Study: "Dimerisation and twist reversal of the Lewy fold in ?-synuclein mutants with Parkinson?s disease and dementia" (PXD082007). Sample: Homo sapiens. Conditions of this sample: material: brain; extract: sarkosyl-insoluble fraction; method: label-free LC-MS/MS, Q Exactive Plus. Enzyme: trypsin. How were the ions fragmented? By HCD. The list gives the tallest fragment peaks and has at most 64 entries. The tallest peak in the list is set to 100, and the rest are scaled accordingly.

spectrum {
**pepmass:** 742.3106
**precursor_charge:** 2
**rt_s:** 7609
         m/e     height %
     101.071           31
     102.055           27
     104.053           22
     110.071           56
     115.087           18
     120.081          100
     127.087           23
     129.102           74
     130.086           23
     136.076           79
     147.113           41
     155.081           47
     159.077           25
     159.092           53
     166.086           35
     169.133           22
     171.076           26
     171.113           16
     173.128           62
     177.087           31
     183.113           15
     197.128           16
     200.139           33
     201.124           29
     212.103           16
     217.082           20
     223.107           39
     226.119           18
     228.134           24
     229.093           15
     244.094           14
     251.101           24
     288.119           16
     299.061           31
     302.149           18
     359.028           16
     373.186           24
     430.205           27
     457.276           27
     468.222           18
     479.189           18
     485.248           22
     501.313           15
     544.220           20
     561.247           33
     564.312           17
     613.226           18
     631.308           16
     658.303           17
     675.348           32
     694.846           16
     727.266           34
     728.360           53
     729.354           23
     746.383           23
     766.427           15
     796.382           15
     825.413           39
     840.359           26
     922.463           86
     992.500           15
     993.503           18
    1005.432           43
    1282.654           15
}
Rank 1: SYNNPPC[Carbamidomethyl]EENLF
Posterior probability: 40%
Precursor neutral mass: 1482.607 Da
Peak annotations: [(120.08, "imm. F"), (136.08, "imm. Y"), (1005.43, "y8"), (223.11, "a2"), (166.09, "y1"), (102.06, "imm. E"), (251.10, "b2"), (479.19, "b4")]